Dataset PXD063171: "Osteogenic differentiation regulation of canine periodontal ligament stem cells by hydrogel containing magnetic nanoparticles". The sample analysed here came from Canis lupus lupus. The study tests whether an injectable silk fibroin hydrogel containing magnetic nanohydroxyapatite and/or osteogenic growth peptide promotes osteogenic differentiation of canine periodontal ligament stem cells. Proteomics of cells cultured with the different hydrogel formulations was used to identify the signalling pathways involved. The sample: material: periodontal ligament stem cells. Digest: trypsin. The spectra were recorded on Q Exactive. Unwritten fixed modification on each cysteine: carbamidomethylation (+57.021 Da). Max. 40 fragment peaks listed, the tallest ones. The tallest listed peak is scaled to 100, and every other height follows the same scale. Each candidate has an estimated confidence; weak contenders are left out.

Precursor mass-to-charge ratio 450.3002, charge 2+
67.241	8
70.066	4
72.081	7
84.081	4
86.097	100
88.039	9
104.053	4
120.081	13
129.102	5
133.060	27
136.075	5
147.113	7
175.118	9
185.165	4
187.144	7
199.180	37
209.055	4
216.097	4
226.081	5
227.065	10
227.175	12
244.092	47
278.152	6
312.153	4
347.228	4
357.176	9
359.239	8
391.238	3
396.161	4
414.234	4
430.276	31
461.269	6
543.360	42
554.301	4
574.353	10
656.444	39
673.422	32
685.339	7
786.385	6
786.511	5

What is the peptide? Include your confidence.
1. LIVLNSLK, 0.98

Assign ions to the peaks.
y(1) +K at 147.113; y(3) +SL at 347.228; y(4) +N at 461.269; y(5) +L at 574.353; y(6) +V at 673.422; y(7) +I at 786.511; b(2) +LI at 227.175; y(1)-18 at 129.102; a(2) at 199.180; int. VLNS at 414.234; immonium V at 72.081; immonium K-17 at 84.081; immonium L/I at 86.097
Probably mixed in: DQLLAAIR (2+, m/z 450.27): y(1) at 175.118; b(2) at 244.092; b(3) at 357.176; y(3) at 359.239; y(4) at 430.276; y(5) at 543.360; y(6) at 656.444